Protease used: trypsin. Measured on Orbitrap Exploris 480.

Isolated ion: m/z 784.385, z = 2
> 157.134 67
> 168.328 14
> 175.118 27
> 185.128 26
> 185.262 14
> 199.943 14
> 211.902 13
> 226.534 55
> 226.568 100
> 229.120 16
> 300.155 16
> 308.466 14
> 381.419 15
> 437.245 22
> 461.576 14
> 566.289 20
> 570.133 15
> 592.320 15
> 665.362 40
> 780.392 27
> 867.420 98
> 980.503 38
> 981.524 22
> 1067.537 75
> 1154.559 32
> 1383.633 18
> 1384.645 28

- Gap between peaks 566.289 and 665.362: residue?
  Gap of 99.073 observed, consistent with residue mass 99.068 for valine (V).

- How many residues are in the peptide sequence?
  The peptide has 14 residues.

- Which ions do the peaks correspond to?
  175.118 y1, 437.245 y3, 566.289 y4, 665.362 y5, 780.392 y6, 867.420 y7, 980.503 y8, 1067.537 y9, 1154.559 y10, 1383.633 y12, 185.128 b2, 300.155 b3, 157.134 a2, 229.120 LD internal, 1384.645 y12+i

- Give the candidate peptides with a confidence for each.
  {"ALDNSSISDVEYVR": "very strong, 99%"}

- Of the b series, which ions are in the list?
  b2 and b3.

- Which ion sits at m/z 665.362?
  The peak at m/z 665.362 belongs to y5, i.e. the last 5 residues (VEYVR), charge 1+.

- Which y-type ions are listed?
  y1, y3, y4, y5, y6, y7, y8, y9, y10 and y12.

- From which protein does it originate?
  Putative aminopeptidase FrvX (SAMN02745226_00621, A0A1M7S7D6), residues 256 to 269.